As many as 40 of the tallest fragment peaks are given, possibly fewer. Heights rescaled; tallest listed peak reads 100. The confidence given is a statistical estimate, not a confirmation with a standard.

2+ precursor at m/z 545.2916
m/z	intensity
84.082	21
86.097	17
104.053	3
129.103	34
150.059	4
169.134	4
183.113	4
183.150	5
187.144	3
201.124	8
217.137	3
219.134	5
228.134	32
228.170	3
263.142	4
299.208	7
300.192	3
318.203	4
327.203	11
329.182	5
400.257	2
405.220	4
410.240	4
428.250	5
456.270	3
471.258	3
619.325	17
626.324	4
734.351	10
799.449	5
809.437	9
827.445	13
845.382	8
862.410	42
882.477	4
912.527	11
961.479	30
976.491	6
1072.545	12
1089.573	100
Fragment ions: 263.142 y2, 619.325 y5, 734.351 y6, 862.410 y7, 961.479 y8, 228.170 b2, 471.258 b4, 827.445 b7, 845.382 y7-NH3, 405.220 b7-H2O^2, 1089.573 p, 84.082 Imm-K-NH3, 86.097 Imm-L/I, 104.053 Imm-M
Putative IDs: {"KVQDAREML": "99%"}
Mods: none
Formula: C45H80N14O15S
Explained intensity: 58%
Backbone bonds with an ion: 5 of 8
Protein: Polymerase delta-interacting protein 3 (POLDIP3, Q9BY77)
Protein positions: 90-98
Order not fixed by the main ion series: A5-E7, M8-L9

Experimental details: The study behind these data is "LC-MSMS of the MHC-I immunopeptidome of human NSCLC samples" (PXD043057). The specimen is from Homo sapiens. Recorded for this sample: material: lung tumor tissue; clinical group: non-small cell lung carcinoma; extract: MHC class I immunoprecipitation (W6/32), eluted peptides. The peptides under study were measured in the absence of a protease digestion step. Acquired on orbitrap.